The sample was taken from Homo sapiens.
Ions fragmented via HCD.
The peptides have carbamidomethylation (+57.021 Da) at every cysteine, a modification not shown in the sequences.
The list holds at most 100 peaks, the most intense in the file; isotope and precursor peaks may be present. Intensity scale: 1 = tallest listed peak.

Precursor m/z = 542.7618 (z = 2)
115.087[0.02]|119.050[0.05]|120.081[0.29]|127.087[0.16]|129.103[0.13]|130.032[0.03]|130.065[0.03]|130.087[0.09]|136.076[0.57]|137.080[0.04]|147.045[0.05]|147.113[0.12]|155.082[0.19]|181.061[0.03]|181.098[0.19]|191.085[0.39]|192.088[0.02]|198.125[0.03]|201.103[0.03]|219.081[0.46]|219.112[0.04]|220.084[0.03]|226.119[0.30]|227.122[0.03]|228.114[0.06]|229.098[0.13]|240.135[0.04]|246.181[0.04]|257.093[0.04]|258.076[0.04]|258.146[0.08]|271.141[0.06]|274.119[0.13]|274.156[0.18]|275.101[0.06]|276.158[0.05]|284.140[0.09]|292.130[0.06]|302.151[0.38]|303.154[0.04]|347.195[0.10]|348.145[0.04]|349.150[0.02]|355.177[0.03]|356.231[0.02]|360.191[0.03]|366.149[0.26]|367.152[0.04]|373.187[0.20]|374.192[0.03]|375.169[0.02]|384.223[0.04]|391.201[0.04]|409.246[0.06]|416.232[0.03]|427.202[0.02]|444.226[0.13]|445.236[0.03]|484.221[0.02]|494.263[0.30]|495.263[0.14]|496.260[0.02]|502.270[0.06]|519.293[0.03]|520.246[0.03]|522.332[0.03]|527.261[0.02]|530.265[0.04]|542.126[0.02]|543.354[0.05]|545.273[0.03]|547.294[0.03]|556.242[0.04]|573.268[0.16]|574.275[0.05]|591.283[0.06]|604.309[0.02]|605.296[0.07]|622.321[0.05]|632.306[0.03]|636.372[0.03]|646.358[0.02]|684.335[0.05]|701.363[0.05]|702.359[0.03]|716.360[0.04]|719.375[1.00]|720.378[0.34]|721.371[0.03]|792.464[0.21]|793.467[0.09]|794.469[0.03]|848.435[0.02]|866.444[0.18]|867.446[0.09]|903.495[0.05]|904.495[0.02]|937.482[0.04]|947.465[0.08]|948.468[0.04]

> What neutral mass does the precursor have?
It is 1083.509 Da, since (m/z − 1.00728) × 2 gives that value.

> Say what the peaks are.
mz,ion
147.113,y1
276.158,y2
347.195,y3
494.263,y4
622.321,y5
719.375,y6
360.191,y6^2
866.444,y7
937.482,y8
219.081,b2
366.149,b3
129.103,y1-H2O
130.087,y1-NH3
258.146,y2-H2O
604.309,y5-H2O
605.296,y5-NH3
701.363,y6-H2O
848.435,y7-H2O
155.082,b2-CH4SO
302.151,b3-CH4SO
527.261,b5-CH4SO
191.085,a2
198.125,int(PQ-CO)
219.112,int(AF)
226.119,int(PQ)
373.187,int(FPQ)
444.226,int(AFPQ)
573.268,int(PQFAE)
120.081,Imm-F
192.088,a2 isotope
220.084,b2 isotope
227.122,int(PQ) isotope
303.154,b3-CH4SO isotope
367.152,b3 isotope
374.192,int(FPQ) isotope
495.263,y4 isotope
574.275,int(PQFAE) isotope
720.378,y6 isotope
867.446,y7 isotope

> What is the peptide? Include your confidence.
#1 M[+15.9949]AFPQFAEK - very high

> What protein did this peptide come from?
Ubiquitin carboxyl-terminal hydrolase 14 (USP14, P54578), residues 181 to 189.

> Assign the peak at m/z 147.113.
The identity of the m/z 147.113 peak is y1: the last residue (K), charge 1+.

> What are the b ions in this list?
b2 and b3.